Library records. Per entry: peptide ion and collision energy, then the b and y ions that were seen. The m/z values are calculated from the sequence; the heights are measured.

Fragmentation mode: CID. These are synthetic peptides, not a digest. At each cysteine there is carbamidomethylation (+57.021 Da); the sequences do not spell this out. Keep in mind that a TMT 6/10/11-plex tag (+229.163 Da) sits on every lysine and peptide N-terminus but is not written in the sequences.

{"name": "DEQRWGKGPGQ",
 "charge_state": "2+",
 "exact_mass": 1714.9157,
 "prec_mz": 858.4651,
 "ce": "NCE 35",
 "mzs": [345.197,358.172,472.743,474.240,557.820,602.298,621.849,679.883,686.370,708.393,715.430,756.920,758.399,772.451,785.431,944.479,958.531,1001.500,1114.632,1242.690,1358.758,1371.733,1415.780],
 "intensities": [180,10,10,80,20,50,310,220,999,80,70,60,140,200,689,60,150,40,40,70,20,80,20],
 "annotation": ["b1","y4","b5++","b2","y8++","b3","y9++","b7++","y10++","b8++","y5","b9++","b4","y6","b10++","b5","y7","b6","y8","y9","b7","y10","b8"]}

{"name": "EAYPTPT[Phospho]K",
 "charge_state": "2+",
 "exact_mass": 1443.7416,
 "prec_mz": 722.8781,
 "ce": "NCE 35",
 "mzs": [359.213,376.276,430.250,557.290,593.313,654.343,690.366,755.390,791.414,852.443,888.466,1015.506,1069.480,1086.543],
 "intensities": [130,430,190,50,869,130,999,150,280,220,30,40,40,50],
 "annotation": ["b1","y1","b2","y2","b3","y3","b4","y4","b5","y5","b6","y6","b7","y7"]}

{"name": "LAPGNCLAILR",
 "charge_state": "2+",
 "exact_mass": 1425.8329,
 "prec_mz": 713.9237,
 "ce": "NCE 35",
 "mzs": [288.203,343.254,401.287,414.291,472.324,507.282,542.800,585.408,682.409,745.439,842.439,859.482,916.503,955.523,1013.556,1026.560,1084.593,1139.644,1252.729],
 "intensities": [20,380,10,509,20,30,30,40,50,30,60,20,40,40,999,120,450,90,120],
 "annotation": ["y2","b1","y3","b2","y4","y9++","y10++","y5","b5","y6","b6","y7","y8","b7","y9","b8","y10","b9","b10"]}

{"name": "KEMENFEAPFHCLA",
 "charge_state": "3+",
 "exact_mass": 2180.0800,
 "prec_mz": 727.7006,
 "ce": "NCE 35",
 "mzs": [358.739,363.170,424.259,488.781,500.229,546.253,587.428,619.336,647.297,667.795,683.857,716.471,719.376,744.350,767.902,815.387,841.437,909.966,976.554,1366.708,1437.745],
 "intensities": [48,32,16,64,64,81,32,145,32,500,725,32,322,64,226,48,999,177,16,16,32],
 "annotation": ["b2++","y3","b3++","b4++","y4","y9++","b1","b6++","y5","y11++","b7++","b2","b8++","y6","b9++","y7","b10++","b11++","b4","b7","b8"]}

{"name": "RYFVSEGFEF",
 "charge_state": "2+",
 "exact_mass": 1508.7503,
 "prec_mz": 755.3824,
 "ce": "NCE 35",
 "mzs": [295.129,386.271,442.197,499.219,506.277,534.787,549.335,608.322,628.261,672.843,696.403,715.293,795.471,882.503,1011.546,1068.568,1215.636,1344.679],
 "intensities": [10,30,50,10,210,150,20,290,50,999,50,30,80,30,50,70,90,20],
 "annotation": ["y2","b1","y3","y4","b6++","b7++","b2","b8++","y5","b9++","b3","y6","b4","b5","b6","b7","b8","b9"]}

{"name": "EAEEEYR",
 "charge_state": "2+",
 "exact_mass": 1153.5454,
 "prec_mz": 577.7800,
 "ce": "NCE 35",
 "mzs": [175.119,338.182,359.213,363.159,398.677,430.250,467.225,559.292,596.267,688.335,725.310,796.347,817.378,980.441],
 "intensities": [50,849,110,30,40,70,210,659,200,350,30,110,999,170],
 "annotation": ["y1","y2","b1","y5++","y6++","b2","y3","b3","y4","b4","y5","y6","b5","b6"]}

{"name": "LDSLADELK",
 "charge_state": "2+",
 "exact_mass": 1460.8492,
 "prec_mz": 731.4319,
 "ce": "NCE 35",
 "mzs": [343.254,376.276,458.281,459.279,489.360,545.313,618.402,658.397,804.466,844.461,917.551,973.504,1004.583,1086.588,1119.609],
 "intensities": [130,270,739,120,340,170,939,320,290,999,110,350,709,170,240],
 "annotation": ["b1","y1","b2","y6++","y2","b3","y3","b4","y5","b6","y6","b7","y7","b8","y8"]}

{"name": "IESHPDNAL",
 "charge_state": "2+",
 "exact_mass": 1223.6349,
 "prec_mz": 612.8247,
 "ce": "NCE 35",
 "mzs": [317.182,343.254,348.698,397.224,454.737,472.297,511.759,529.262,547.277,559.329,666.321,696.388,753.353,908.468],
 "intensities": [10,10,40,10,290,120,949,519,999,80,30,919,50,50],
 "annotation": ["y3","b1","b4++","b5++","b6++","b2","b7++","y5","b8++","b3","y6","b4","y7","b6"]}

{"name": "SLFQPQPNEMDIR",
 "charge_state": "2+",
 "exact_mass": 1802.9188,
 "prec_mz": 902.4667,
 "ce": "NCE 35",
 "mzs": [288.203,317.202,403.230,430.286,534.270,550.264,577.355,663.313,687.827,705.413,777.356,802.466,874.409,930.525,1002.467,1027.577,1099.520,1141.620,1227.579,1270.663,1374.647,1401.703,1487.731,1516.730,1629.814],
 "intensities": [380,110,20,190,60,20,360,30,40,859,60,40,400,300,30,10,999,30,80,100,170,30,70,599,50],
 "annotation": ["y2","b1","y3","b2","y4","y9++","b3","y5","y11++","b4","y6","b5","y7","b6","y8","b7","y9","b8","y10","b9","y11","b10","y12","b11","b12"]}

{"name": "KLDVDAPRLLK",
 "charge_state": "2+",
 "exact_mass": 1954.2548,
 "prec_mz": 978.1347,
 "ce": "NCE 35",
 "mzs": [376.276,463.821,489.360,570.869,587.428,602.444,628.382,677.416,700.512,733.958,790.500,815.539,855.598,914.608,926.635,1029.635,1041.662,1100.672,1140.730,1255.757,1353.825,1368.841,1579.994],
 "intensities": [70,10,10,30,100,10,10,10,30,30,60,370,110,230,999,849,40,60,300,40,20,50,40],
 "annotation": ["y1","y6++","y2","y8++","b1","y3","y9++","b8++","b2","b9++","b10++","b3","y5","b4","y6","b5","y7","b6","y8","y9","b8","y10","b10"]}

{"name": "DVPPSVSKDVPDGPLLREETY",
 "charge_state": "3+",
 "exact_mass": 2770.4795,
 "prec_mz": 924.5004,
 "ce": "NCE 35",
 "mzs": [345.197,444.266,541.214,634.884,692.398,697.315,725.403,741.932,790.458,810.399,824.472,847.972,876.483,974.515,981.551,1020.536,1024.049,1038.093,1067.565,1077.557,1116.091,1164.618,1192.584,1214.152,1289.637,1388.706,1503.733],
 "intensities": [170,170,20,20,939,20,20,180,10,20,30,849,40,30,30,20,20,20,20,999,40,330,20,110,140,180,10],
 "annotation": ["b1","b2","y4","b8++","b9++","y5","b5","b10++","b11++","y6","b6","b12++","b13++","y15++","b15++","y8","y16++","b16++","y17++","y9","y18++","y19++","y10","y20++","y11","y12","y13"]}